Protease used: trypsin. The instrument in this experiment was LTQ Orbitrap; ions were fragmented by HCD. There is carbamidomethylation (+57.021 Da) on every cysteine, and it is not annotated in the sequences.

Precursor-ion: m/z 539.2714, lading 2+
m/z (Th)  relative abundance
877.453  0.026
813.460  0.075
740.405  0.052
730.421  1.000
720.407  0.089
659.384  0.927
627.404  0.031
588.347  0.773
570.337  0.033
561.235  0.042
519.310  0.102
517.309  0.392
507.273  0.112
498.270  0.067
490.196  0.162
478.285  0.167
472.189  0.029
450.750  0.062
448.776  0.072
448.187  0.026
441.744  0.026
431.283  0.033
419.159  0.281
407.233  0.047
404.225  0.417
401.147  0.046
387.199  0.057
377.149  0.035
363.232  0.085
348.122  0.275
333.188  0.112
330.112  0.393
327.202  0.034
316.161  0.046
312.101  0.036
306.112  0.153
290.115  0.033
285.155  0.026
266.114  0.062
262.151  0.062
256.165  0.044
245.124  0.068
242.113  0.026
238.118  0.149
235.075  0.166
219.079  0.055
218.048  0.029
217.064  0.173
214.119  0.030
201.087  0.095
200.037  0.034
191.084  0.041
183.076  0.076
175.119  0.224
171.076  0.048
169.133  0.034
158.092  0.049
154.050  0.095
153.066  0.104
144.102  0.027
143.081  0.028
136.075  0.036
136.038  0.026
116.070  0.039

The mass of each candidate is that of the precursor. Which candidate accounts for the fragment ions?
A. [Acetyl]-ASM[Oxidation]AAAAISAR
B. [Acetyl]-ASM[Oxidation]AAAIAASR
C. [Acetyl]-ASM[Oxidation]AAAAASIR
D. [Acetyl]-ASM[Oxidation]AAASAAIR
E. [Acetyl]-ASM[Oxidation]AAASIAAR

B fits best.

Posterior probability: 0.99
Matched peaks: 175.119 is y1, 262.151 is y2, 333.188 is y3, 404.225 is y4, 517.309 is y5, 588.347 is y6, 659.384 is y7, 730.421 is y8, 877.453 is y9, 201.087 is b2, 348.122 is b3, 419.159 is b4, 490.196 is b5, 561.235 is b6, 158.092 is y1-17, 245.124 is y2-17, 316.161 is y3-17, 387.199 is y4-17, 570.337 is y6-18, 813.460 is y9-64, 183.076 is b2-18, 330.112 is b3-18, 401.147 is b4-18, 472.189 is b5-18, 507.273 is precursor-64(2+), 143.081 is internal AA, 191.084 is internal M[Oxidation]A-28, 214.119 is internal AAA, 217.064 is internal SM[Oxidation]-18, 219.079 is internal M[Oxidation]A, 235.075 is internal SM[Oxidation], 256.165 is internal AAI, 290.115 is internal M[Oxidation]AA, 306.112 is internal SM[Oxidation]A, 327.202 is internal AAAI, 377.149 is internal SM[Oxidation]AA